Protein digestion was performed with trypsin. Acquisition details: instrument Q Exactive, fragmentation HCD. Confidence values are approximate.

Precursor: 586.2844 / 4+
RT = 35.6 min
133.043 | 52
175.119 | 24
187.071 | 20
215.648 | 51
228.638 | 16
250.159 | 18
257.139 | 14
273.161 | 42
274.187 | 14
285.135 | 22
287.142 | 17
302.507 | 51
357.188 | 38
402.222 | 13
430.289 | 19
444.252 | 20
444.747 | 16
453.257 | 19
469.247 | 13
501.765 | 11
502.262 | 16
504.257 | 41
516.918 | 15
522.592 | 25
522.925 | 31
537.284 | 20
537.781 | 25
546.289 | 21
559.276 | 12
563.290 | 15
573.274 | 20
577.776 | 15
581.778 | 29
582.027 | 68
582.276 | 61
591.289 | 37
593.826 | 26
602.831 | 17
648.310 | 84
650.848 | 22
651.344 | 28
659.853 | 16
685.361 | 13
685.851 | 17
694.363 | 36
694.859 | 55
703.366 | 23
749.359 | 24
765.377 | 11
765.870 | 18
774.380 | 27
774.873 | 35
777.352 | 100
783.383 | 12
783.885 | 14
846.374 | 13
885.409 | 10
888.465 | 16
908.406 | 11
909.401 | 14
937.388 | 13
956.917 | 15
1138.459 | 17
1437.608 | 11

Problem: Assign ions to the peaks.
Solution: y1 +R = 175.12, y2 +V = 274.19, y3 +R = 430.29, y3 2+ = 215.65, y4 2+ +D = 273.16, y7 2+ +RGF = 453.26, y7 3+ = 302.51, y9 2+ +AD = 546.29, y10 2+ +L = 602.83, y10 3+ = 402.22, y11 2+ +N = 659.85, y12 2+ +S = 703.37, y12 3+ = 469.25, y13 2+ +C[Carbamidomethyl] = 783.38, y13 3+ = 522.59, b3 +RAE = 357.19, b4 +F = 504.26, b5 +S = 591.29, b6 +G = 648.31, b7 +E = 777.35, b8 +C[Carbamidomethyl] = 937.39, b10 +SN = 1138.46, b13 +LAD = 1437.61, b17 2+ = 956.92, y7-H2O 2+ = 444.25, y7-NH3 2+ = 444.75, y8-H2O 2+ = 501.77, y8-NH3 2+ = 502.26, y9-H2O 2+ = 537.28, y9-NH3 2+ = 537.78, y10-H2O 2+ = 593.83, y11-H2O 2+ = 650.85, y11-NH3 2+ = 651.34, y12-H2O 2+ = 694.36, y12-NH3 2+ = 694.86, y13-H2O 2+ = 774.38, y13-NH3 2+ = 774.87, b5-H2O = 573.27, b5-H2O 2+ = 287.14, a5 = 563.29, a7 = 749.36, parent-H2O 4+ = 581.78, parent-NH3 4+ = 582.03, int GE = 187.07, imm. C(cam) = 133.04, y13 3+ isotope = 522.93, parent-NH3 4+ isotope = 582.28, y13 2+ isotope = 783.89

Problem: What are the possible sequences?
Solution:
1. RAEFSGEC[Carbamidomethyl]SNLADRGFDRVR - 99%

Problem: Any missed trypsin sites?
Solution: Yes: after R1, R14 and R18 (3 in all).

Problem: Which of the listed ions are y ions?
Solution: y1, y2, y3, y4, y7, y9, y10, y11, y12 and y13.

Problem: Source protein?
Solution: Beta-crystallin B1 (CRYBB1, P53674), residues 73 to 92.

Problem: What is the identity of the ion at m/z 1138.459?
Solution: Peak m/z 1138.459 -> b10: the first 10 residues (RAEFSGECSN), charge 1+.